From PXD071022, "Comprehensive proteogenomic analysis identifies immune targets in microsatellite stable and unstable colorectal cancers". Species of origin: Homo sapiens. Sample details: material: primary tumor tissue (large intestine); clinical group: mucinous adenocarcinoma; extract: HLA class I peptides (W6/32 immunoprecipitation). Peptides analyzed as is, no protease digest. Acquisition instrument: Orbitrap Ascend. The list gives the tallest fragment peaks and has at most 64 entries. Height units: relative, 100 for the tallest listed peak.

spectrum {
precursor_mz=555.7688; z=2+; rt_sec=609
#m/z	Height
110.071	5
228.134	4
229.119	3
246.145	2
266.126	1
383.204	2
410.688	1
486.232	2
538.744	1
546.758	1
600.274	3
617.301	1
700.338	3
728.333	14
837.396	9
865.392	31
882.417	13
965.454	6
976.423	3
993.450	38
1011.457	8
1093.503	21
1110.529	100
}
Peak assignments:
246.145 y2
383.204 y3
486.232 b4
600.274 b5
728.333 b6
865.392 b7
993.450 b8
228.134 y2-18
229.119 y2-17
976.423 b8-17
700.338 a6
837.396 a7
965.454 a8
546.758 precursor-18^2+
1110.529 precursor
110.071 H immonium
Peptide call: REAENQHQV, 0.99
PTMs: none; Bonds covered: 5 of 8; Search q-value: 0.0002; Protein: Long-chain fatty acid transport protein 4 (SLC27A4, Q6P1M0); Species: Homo sapiens; Neutral mass: 1109.523 Da